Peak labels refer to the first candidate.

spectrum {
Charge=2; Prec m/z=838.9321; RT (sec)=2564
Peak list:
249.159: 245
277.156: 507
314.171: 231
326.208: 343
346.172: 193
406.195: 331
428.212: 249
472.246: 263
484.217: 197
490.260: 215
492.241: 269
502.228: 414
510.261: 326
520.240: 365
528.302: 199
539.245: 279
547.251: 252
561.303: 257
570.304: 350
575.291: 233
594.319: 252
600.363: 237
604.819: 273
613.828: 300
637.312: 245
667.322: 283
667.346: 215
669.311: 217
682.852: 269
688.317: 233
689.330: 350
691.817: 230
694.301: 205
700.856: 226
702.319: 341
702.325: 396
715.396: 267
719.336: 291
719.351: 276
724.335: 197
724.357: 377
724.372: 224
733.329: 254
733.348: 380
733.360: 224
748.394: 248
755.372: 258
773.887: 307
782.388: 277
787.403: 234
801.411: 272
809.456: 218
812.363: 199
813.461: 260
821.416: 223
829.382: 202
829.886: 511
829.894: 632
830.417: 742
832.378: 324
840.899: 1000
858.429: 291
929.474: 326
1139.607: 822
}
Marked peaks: 688.317 y5, 787.403 y6 +V, 858.429 y7 +A, 929.474 y8 +A, 1139.607 y10 +PL, 570.304 y10++, 613.828 y11++ +S, 700.856 y13++ +SS, 782.388 y14++ +Y, 277.156 b2 +IY, 748.394 b7, 561.303 y10-H2O++, 604.819 y11-H2O++, 773.887 y14-NH3++, 346.172 b3-H2O, 520.240 b5-H2O, 801.411 b8-H2O, 249.159 a2, 830.417 precursor-NH3++
Putative peptide: IYSSSPLAAVNYTYK (very high, 99%)
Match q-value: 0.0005

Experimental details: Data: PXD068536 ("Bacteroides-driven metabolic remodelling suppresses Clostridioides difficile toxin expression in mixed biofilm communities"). The sample analysed here came from Phocaeicola dorei CL02T00C15. The study asks how Bacteroides species change Clostridioides difficile toxin expression in mixed biofilms. Proteomics compares Phocaeicola (Bacteroides) dorei biofilms grown alone with biofilms co-cultured with C. difficile, three biological replicates each. Experimental condition: strain: CL02T00C15; medium: SAB+ broth. The proteins were cleaved with trypsin. The instrument was timsTOF Pro.